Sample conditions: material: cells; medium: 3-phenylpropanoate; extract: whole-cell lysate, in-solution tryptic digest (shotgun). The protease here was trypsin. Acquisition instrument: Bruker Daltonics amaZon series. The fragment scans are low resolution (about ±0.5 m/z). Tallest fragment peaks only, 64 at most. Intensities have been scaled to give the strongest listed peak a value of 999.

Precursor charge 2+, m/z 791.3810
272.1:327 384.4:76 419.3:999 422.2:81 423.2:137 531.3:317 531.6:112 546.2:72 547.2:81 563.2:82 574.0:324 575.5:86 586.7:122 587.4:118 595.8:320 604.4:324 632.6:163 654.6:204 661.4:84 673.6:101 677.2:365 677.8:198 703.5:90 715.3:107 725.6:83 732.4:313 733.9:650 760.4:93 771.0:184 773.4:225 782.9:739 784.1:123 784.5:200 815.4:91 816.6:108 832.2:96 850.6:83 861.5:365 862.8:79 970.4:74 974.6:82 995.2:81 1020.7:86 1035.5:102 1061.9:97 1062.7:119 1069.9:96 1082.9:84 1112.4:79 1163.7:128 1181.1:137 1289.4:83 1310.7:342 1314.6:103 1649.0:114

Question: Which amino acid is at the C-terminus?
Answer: Arginine (R)

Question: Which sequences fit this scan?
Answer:
1) DLYESIEQGKFPR | almost certain

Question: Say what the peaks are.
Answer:
| m/z | ion |
|---|---|
| 419.3 | y3 |
| 733.9 | y12^2 |
| 677.2 | y11^2 |
| 861.5 | y7 |
| 1310.7 | b11 |
| 272.1 | y2 |
| 604.4 | y5 |
| 595.8 | y10^2 |
| 531.3 | y9^2 |
| 732.4 | y6 |
| 1163.7 | b10 |
| 587.4 | y5-NH3 |
| 1035.5 | b9 |
| 974.6 | y8 |
| 547.2 | y4 |
| 422.2 | y7-H2O^2 |